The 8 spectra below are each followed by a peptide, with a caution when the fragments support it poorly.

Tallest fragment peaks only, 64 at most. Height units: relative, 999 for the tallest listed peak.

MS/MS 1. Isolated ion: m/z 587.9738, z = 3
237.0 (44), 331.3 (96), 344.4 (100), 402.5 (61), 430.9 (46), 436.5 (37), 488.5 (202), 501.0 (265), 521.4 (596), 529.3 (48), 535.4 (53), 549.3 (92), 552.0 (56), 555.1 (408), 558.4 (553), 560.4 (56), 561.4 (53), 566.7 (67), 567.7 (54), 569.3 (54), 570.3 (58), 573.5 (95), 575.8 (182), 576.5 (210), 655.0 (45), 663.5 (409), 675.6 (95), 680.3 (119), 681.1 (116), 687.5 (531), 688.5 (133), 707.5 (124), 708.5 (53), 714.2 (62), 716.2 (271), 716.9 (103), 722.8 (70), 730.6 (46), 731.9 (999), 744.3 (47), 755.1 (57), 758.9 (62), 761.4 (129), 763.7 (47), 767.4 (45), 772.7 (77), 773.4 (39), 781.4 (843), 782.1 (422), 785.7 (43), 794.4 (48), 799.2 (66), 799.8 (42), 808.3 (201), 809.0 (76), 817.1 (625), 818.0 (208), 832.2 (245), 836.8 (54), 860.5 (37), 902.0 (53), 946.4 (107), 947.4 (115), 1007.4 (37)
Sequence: VTVHC(cam)TGFGKDNDLAK, confident, 99%
Marked peaks:
331.3  y3 +LAK
560.4  y5 +ND
860.5  y8 +GKD
430.9  y8++
1007.4  y9 +F
663.5  y12++ +C(cam)TG
731.9  y13++ +H
488.5  y13+++
781.4  y14++ +V
521.4  y14+++
832.2  y15++ +T
555.1  y15+++
716.2  b13++
808.3  b15++ +LA
680.3  b6-H2O
707.5  b13-H2O++

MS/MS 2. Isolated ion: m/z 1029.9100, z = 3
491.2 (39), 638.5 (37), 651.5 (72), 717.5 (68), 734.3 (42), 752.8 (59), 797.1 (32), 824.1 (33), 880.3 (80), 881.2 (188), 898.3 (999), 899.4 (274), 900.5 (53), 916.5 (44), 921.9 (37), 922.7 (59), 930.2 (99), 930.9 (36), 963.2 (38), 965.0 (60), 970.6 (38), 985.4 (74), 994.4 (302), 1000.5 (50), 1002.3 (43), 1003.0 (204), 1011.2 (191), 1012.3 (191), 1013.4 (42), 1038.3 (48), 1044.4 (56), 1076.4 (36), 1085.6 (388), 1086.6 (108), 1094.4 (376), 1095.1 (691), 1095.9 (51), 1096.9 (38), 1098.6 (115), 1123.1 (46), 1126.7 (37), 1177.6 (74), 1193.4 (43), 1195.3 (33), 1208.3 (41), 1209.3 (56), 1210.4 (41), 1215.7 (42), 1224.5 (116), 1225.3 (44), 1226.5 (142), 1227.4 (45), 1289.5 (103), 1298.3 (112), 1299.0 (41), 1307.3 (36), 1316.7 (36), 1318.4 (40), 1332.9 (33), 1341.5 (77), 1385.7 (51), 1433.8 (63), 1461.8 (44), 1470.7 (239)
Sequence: no confident match

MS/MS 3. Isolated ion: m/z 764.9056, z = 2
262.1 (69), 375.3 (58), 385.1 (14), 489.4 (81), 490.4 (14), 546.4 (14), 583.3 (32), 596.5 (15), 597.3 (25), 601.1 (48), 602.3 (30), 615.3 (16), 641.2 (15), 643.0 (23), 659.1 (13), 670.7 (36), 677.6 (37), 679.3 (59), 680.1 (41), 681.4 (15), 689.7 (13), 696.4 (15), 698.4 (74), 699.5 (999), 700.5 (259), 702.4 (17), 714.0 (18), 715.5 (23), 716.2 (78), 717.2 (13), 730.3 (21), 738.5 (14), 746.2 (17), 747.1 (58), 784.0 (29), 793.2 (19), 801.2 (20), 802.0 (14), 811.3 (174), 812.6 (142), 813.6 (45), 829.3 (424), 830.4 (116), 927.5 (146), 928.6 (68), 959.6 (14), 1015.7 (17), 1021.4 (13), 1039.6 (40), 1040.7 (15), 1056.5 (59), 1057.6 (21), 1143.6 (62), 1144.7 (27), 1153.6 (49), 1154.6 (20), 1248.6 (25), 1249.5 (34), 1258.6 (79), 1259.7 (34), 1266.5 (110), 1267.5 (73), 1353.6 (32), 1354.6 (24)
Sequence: unknown

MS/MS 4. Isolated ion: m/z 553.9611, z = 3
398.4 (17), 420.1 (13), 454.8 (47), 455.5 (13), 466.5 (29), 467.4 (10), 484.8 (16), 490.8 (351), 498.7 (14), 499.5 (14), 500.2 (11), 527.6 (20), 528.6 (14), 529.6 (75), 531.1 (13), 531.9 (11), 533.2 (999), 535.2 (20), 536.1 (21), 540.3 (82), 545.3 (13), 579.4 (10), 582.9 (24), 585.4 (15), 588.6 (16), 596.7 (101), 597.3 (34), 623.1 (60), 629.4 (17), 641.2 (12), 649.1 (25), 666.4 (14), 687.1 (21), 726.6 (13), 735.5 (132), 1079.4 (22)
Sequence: unassigned

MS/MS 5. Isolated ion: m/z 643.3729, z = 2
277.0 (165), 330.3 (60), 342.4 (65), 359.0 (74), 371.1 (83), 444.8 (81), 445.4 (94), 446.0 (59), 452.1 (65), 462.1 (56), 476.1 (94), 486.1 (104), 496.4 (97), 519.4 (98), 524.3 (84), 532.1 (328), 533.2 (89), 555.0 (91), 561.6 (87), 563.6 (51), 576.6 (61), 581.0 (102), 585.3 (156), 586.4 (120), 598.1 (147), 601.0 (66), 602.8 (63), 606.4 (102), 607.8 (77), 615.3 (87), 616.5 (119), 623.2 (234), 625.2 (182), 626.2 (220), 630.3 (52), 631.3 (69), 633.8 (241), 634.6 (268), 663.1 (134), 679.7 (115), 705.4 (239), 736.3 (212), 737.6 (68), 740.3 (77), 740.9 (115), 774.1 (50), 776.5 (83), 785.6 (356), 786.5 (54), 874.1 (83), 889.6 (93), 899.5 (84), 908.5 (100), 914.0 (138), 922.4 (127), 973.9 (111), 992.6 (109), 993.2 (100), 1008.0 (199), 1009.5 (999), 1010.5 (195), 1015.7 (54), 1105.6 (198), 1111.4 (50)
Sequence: no reliable match

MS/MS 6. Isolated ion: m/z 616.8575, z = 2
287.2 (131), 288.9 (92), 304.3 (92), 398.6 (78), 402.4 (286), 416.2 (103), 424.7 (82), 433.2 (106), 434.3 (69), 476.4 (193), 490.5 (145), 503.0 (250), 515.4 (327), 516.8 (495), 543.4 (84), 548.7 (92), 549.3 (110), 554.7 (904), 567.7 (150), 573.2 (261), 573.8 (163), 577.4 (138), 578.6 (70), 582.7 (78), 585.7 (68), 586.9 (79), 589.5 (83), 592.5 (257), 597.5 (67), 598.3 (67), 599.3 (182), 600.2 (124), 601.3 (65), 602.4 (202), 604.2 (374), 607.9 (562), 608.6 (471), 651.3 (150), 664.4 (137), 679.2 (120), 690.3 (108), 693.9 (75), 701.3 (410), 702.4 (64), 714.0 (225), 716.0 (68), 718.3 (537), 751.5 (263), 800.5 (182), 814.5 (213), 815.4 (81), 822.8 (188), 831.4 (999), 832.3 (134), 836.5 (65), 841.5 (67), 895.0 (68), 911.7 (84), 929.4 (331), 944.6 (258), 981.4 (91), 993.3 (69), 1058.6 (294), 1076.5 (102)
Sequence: FREVGEIINR, confident, 99%
Marked peaks:
402.4  y3 +INR
515.4  y4 +I
701.3  y6 +GE
800.5  y7 +V
929.4  y8 +E
543.4  y9++ +R
304.3  b2 +FR
433.2  b3 +E
589.5  b5 +VG
718.3  b6 +E
831.4  b7 +I
944.6  b8 +I
1058.6  b9 +N
287.2  b2-NH3
416.2  b3-NH3
607.9  precursor-H2O++
702.4  y6 iso1
832.3  b7 iso1

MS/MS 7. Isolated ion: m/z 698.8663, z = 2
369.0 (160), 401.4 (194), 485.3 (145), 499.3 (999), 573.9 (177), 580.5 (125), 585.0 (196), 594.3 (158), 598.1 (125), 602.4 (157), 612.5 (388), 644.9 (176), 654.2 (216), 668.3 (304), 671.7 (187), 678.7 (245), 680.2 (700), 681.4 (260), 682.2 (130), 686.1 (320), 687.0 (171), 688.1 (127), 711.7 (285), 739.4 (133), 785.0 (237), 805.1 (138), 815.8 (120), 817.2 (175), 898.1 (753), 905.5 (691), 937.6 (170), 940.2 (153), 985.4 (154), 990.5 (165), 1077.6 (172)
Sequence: (pyro)-QIC(cam)DSVVIPNLR, tentative, 45%
Marked peaks:
499.3  y4
612.5  y5 +I
686.1  b6
898.1  b8 +VI
594.3  y5-H2O
668.3  b6-H2O
687.0  b6 iso1

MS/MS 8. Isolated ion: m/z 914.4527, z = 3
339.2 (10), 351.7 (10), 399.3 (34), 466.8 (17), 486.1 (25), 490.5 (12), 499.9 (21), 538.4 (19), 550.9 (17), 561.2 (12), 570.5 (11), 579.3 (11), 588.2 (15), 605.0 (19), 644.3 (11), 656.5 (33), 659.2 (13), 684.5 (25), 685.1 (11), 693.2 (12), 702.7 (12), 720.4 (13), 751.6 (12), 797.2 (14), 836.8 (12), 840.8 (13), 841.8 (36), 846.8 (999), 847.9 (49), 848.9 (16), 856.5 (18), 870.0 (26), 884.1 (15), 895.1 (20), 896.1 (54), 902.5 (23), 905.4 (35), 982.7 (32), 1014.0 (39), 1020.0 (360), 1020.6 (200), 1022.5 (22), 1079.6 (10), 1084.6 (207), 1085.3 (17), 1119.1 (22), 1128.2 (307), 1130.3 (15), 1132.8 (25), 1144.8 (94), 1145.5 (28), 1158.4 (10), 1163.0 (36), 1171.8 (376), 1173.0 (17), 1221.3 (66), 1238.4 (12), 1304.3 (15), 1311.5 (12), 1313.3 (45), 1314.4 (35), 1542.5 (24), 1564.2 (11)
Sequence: none found

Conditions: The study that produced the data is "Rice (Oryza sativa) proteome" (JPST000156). The biological material was derived from Oryza sativa. Enzyme used for proteolysis: trypsin. Data were collected on LTQ Orbitrap. Fragment m/z values are accurate only to about 0.5.